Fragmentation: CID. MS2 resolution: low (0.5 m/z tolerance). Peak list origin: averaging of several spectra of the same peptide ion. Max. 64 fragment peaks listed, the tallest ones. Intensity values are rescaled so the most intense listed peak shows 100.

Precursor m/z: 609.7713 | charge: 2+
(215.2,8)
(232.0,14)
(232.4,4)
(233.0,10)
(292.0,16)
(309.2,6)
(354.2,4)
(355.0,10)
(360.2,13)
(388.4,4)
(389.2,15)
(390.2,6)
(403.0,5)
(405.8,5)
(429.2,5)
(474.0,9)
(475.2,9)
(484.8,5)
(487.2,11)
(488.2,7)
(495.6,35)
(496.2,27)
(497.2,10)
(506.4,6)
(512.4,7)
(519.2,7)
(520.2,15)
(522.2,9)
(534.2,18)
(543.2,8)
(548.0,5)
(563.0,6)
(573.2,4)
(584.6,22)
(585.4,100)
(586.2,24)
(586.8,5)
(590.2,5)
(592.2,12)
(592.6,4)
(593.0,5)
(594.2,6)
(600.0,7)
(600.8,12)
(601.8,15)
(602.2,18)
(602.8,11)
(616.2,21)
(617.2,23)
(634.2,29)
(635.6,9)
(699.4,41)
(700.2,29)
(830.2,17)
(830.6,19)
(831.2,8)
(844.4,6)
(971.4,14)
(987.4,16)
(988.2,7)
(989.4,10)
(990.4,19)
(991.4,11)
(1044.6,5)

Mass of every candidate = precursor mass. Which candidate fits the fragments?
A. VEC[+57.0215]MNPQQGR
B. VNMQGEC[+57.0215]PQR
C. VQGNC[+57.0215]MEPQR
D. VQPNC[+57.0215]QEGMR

The answer is VEC[+57.0215]MNPQQGR, option A.

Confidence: very strong
Interpreted peaks: 585.4 (y5); 699.4 (y6); 495.6 (y8^2); 634.2 (b5); 617.2 (b5-NH3); 616.2 (b5-H2O); 990.4 (y8); 987.4 (b8); 520.2 (b4); 389.2 (b3); 232.0 (y2); 360.2 (y3); 600.8 (p-H2O^2); 991.4 (y8 iso1); 215.2 (y2-NH3)